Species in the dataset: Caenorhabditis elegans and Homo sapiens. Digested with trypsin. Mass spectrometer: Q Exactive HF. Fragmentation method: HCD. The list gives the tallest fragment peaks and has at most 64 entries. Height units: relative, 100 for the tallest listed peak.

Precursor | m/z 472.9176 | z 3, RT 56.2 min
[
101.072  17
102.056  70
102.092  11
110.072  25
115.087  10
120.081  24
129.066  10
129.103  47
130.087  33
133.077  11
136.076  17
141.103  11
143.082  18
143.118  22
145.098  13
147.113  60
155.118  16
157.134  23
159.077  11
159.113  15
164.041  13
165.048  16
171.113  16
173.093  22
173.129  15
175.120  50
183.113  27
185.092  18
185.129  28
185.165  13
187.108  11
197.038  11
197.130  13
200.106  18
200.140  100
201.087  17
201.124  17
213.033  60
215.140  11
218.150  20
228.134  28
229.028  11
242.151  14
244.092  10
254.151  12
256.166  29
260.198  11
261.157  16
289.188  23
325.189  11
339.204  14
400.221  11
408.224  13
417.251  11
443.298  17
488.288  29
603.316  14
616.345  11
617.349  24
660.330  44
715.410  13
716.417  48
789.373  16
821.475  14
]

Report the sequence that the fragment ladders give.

The neutral mass of the precursor (m/z 472.9176, 3+) is 1415.731 Da.

y series (read from the C-terminus; start 19.018, water plus a proton):
y1 147.113: +128.095 = K
y2 218.150: +71.037 = A
y3 289.188: +71.038 = A
y4 417.251: +128.063 = Q
y5 488.288: +71.037 = A
y6 603.316: +115.028 = D
y7 660.330: +57.014 = G
y8 789.373: +129.043 = E
Delta (MH+ - last y): 627.37 = a stretch of undetermined residues

In the b series, reading runs from the N-terminus and begins at a proton (1.007):
b2 185.129: +184.122 = a mass that would fit A + L/I
b3 256.166: +71.037 = A

From b 256.166, y 789.373 and the neutral mass: 372.21 = a stretch of undetermined residues

Sequence with mass gaps: {184.122}A{372.21}EGDAQAAK.

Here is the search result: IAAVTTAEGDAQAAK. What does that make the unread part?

IA weighs 184.121, for the gap of 184.122.
VTTA weighs 372.201, for the gap of 372.21.
Total: 1415.726 Da calculated, 1415.731 Da from the precursor.

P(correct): 99%
Assignments: [(101.072, "imm. Q"), (102.056, "imm. E"), (129.103, "y1-H2O"), (130.087, "y1-NH3"), (145.098, "y3++"), (147.113, "y1"), (157.134, "a2"), (185.129, "b2"), (200.140, "y2-H2O"), (201.124, "y2-NH3"), (218.150, "y2"), (242.151, "int AAV"), (244.092, "int GDA"), (256.166, "b3"), (289.188, "y3"), (400.221, "y4-NH3"), (417.251, "y4"), (488.288, "y5"), (603.316, "y6"), (660.330, "y7"), (789.373, "y8")]